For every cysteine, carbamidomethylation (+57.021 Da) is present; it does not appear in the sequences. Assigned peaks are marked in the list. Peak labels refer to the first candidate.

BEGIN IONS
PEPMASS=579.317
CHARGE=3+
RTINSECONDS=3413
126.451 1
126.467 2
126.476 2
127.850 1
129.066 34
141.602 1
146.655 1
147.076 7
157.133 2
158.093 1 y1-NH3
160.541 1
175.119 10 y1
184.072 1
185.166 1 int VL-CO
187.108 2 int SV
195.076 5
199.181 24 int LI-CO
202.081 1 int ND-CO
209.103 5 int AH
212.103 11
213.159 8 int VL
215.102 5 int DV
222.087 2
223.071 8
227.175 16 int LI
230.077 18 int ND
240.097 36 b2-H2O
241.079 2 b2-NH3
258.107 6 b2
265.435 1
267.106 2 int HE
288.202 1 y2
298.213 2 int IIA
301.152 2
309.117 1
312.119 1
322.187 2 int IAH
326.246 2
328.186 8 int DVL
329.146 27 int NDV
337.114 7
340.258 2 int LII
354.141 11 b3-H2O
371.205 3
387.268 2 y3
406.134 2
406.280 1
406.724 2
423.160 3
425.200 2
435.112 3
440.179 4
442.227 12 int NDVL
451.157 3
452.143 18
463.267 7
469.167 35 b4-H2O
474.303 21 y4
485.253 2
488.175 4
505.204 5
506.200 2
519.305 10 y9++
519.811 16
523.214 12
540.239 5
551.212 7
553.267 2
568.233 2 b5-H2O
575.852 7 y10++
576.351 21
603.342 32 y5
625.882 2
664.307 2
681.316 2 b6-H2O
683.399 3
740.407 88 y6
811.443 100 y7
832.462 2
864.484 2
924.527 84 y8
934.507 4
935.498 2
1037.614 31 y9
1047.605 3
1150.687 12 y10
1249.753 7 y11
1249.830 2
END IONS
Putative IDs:
1) EQNDVLIIAHESVLR, probability 99%
Modified residues: none | Formula: C75H126N22O25 | Theoretical neutral mass: 1734.9264 Da | Protein's organism: Sordaria macrospora | Neutral mass: 1734.929 Da | Order not shown by the fragments: E1-Q2, N3-D4

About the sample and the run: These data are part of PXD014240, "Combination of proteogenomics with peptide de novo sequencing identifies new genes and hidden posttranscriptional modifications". Species sampled: Sordaria macrospora. Protein cleavage by trypsin.